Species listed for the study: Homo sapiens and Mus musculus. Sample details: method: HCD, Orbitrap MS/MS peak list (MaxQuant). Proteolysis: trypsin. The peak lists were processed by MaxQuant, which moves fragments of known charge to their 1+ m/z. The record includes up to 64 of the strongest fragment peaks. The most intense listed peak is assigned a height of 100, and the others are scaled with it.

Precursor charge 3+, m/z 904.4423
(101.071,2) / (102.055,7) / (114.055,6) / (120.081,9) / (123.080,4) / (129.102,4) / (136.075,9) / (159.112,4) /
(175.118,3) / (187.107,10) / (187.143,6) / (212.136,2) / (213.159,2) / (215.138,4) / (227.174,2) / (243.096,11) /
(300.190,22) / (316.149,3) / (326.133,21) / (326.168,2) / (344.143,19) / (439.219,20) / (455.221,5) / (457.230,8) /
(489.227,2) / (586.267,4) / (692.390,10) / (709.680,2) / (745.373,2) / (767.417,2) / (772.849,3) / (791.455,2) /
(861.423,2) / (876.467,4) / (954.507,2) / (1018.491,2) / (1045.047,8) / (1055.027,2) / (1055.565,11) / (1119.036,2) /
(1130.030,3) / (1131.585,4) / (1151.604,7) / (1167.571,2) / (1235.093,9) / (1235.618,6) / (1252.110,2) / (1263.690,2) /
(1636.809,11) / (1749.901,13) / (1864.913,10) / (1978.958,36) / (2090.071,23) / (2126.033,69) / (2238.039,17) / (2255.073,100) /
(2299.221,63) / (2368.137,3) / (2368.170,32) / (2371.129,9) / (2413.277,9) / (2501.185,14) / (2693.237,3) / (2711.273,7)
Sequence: (ac)-AETLEFNDIFQEVKGSMNDGRLR
Certainty: 0.99
PTMs: acetylation on the N-terminus; Molecular formula: C116H183N33O40S; Calculated monoisotopic mass: 2710.3021 Da; Explained intensity: 61%; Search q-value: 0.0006; Protein: FACT complex subunit SSRP1 (Ssrp1, Q08943); Taxon: Mus musculus; Neutral mass: 2710.305 Da; Order taken from the database: Q11-S16, M17-L22
Explained peaks:
* 101.071 = Q immonium
* 102.055 = E immonium
* 114.055 = b1+
* 120.081 = F immonium
* 175.118 = y1+
* 187.143 = internal TL-CO
* 215.138 = internal TL
* 243.096 = b2+
* 316.149 = a3+
* 326.133 = b3-H2O+
* 344.143 = b3+
* 439.219 = b4-H2O+
* 457.230 = b4+
* 586.267 = b5+
* 745.373 = y13++
* 861.423 = y7+
* 1055.027 = y18-NH3++
* 1119.036 = y19-H2O++
* 1235.093 = y21++
* 1636.809 = y14+
* 1749.901 = y15+
* 1864.913 = y16+
* 1978.958 = y17+
* 2126.033 = y18+
* 2238.039 = y19-NH3+
* 2255.073 = y19+
* 2368.170 = y20+